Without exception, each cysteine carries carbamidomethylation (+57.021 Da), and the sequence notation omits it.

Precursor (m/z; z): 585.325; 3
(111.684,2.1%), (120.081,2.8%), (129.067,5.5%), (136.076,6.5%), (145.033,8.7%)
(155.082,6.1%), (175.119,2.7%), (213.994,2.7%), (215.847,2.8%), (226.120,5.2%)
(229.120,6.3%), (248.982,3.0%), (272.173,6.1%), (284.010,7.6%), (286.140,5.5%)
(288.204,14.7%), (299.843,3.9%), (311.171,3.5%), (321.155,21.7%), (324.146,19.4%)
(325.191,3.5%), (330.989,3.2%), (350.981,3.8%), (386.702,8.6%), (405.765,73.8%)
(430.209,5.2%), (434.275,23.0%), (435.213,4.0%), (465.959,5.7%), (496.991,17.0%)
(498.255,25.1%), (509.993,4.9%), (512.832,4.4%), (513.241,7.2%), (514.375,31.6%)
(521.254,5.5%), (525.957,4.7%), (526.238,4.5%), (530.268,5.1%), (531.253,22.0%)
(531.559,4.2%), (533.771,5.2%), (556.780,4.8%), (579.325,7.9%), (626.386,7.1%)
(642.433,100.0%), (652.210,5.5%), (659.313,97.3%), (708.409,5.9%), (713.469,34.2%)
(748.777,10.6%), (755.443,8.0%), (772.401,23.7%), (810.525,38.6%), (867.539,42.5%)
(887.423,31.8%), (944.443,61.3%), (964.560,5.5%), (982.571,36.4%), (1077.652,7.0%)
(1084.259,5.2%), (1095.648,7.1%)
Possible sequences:
#1 RSN[Deamidated]ATQLDGPAGALLLR | near certain
Elemental formula: C74H128N24O25; Calculated mass: 1752.9482 Da; Explained intensity: 78%
Peak identities:
129.067  int. AG
155.082  int. GP
175.119  y1
226.120  int. GPA
229.120  int. LD
286.140  int. LDG
288.204  y2
321.155  b6-H2O++
386.702  b7++
405.765  y8++
430.209  b4
434.275  y9++
435.213  b8-H2O++
513.241  b5-H2O
514.375  y4
521.254  b10++
531.253  b5
579.325  precursor-H2O+++
642.433  y6
659.313  b6
713.469  y7
772.401  b7
810.525  y8
867.539  y9
887.423  b8
944.443  b9
964.560  y10-H2O
982.571  y10
1077.652  y11-H2O
1095.648  y11

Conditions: Taxonomy: Homo sapiens. Fragmentation mode: HCD.